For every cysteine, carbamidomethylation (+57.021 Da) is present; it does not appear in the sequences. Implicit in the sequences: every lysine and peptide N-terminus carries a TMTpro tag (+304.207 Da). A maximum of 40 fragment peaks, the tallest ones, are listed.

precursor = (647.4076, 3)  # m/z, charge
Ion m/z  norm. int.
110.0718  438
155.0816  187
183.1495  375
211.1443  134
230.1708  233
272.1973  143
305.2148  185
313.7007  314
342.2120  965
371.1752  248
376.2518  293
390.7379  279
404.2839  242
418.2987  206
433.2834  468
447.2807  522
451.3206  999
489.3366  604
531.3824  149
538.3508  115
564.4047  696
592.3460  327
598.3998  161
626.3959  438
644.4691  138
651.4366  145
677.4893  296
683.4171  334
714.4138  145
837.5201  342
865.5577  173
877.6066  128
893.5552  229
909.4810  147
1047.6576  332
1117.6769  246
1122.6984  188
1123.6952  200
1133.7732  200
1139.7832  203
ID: ALHGPLPLCLLK - 0.99
PTMs: only the fixed ones; Molecular formula: C78[13C]14H156N18[15N]4O20S; Mass error: +3.7 ppm; Share of listed intensity explained: 70%; Backbone bonds with an ion: 10 of 11; From protein: Macrophage immunometabolism regulator (MACIR, Q96GV9); Residues: 148-159; Organism: Homo sapiens; Residues whose order the peaks leave open: P7-L8
Identified fragments:
- imm H, 110.0718
- internal GP, 155.0816
- internal PL-CO, 183.1495
- internal PL, 211.1443
- cleaved tag, 305.2148
- b3²⁺, 313.7007
- b4²⁺, 342.2120
- internal PLC, 371.1752
- b1, 376.2518
- b5²⁺, 390.7379
- b6²⁺, 447.2807
- y1, 451.3206
- b2, 489.3366
- y2, 564.4047
- a3, 598.3998
- b3, 626.3959
- y3, 677.4893
- b4, 683.4171
- y4, 837.5201
- a6, 865.5577
- b6, 893.5552
- y6, 1047.6576

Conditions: Source species: Homo sapiens. Digestion protease: trypsin. Instrument: Q Exactive HF (fragmentation by HCD).